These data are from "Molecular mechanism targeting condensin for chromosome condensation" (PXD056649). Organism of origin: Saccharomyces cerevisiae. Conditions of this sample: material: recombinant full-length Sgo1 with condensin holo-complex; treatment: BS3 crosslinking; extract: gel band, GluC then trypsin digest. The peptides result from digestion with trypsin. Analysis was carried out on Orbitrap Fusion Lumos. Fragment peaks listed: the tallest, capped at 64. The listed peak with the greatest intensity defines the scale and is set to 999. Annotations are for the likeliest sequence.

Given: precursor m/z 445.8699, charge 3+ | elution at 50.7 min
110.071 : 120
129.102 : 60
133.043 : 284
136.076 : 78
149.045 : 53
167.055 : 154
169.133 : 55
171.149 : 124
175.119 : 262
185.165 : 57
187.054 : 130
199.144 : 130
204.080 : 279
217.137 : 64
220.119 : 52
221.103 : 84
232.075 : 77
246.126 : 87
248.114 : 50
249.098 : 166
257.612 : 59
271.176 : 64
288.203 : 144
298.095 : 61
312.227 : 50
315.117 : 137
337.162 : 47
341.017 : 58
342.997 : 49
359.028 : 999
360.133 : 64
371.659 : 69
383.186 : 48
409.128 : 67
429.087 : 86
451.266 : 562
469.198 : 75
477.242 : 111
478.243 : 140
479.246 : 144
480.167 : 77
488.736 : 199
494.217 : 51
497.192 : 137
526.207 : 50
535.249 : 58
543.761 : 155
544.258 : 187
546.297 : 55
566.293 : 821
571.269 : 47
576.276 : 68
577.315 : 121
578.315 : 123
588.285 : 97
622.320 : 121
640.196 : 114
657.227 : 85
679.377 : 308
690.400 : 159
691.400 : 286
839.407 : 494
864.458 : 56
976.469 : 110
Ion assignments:
  175.119 y1
  288.203 y2
  451.266 y3
  566.293 y4
  679.377 y5
  839.407 y6
  976.469 y7
  488.736 y7^2
  588.285 y9^2
  232.075 b2
  360.133 b3
  497.192 b4
  249.098 b4^2
  657.227 b5
  271.176 y2-17
  543.761 y8-18^2
  544.258 y8-17^2
  480.167 b4-17
  640.196 b5-17
  133.043 a1
  204.080 a2
  469.198 a4
  298.095 int(HC[Carbamidomethyl])
  337.162 int(AQH)
  526.207 int(HC[Carbamidomethyl]ID)
  110.071 imm(H)
  136.076 imm(Y)
Possible sequences:
1. C[Carbamidomethyl]AQHC[Carbamidomethyl]IDYLR, probability 0.99
PTMs: carbamidomethylation on C1 and carbamidomethylation on C5; Elemental formula: C55H86N18O17S2; Precursor mass error: +1.4 ppm; Share of listed intensity explained: 55%; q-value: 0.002; Organism: Saccharomyces cerevisiae; Termini: one end was not made by the enzyme